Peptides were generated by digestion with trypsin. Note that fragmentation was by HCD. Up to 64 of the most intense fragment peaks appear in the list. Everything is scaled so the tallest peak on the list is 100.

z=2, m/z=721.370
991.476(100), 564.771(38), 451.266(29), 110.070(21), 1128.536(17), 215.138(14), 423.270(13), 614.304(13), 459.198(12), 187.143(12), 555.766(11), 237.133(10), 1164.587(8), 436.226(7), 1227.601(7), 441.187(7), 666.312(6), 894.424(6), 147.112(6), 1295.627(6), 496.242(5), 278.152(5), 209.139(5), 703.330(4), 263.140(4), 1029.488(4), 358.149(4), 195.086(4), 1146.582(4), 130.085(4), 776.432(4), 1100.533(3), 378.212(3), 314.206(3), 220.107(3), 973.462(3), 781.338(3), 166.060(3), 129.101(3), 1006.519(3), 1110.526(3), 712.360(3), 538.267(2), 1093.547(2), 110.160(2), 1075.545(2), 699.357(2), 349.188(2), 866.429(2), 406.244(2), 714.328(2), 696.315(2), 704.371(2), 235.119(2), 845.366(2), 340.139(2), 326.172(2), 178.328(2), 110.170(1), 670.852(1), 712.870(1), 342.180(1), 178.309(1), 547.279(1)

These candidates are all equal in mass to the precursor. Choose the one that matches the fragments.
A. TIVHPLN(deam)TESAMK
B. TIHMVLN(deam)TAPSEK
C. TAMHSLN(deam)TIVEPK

Best fit: A
b and y ions with a match: 23 for A, 6 for B and 4 for C.

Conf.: 99%
Fragment matches: 147.112 -> y1, 278.152 -> y2, 349.188 -> y3, 436.226 -> y4, 666.312 -> y6, 781.338 -> y7, 894.424 -> y8, 991.476 -> y9, 496.242 -> y9++, 1128.536 -> y10, 564.771 -> y10++, 1227.601 -> y11, 614.304 -> y11++, 670.852 -> y12++, 215.138 -> b2, 314.206 -> b3, 451.266 -> b4, 776.432 -> b7, 1006.519 -> b9, 1093.547 -> b10, 547.279 -> b10++, 1164.587 -> b11, 1295.627 -> b12, 129.101 -> y1-H2O, 130.085 -> y1-NH3, 973.462 -> y9-H2O, 1110.526 -> y10-H2O, 555.766 -> y10-H2O++, 1075.545 -> b10-H2O, 1146.582 -> b11-H2O, 187.143 -> a2, 423.270 -> a4, 712.360 -> p-H2O++, 209.139 -> int(VH-CO), 235.119 -> int(HP), 237.133 -> int(VH), 326.172 -> int(PLN(deam)), 110.070 -> immonium H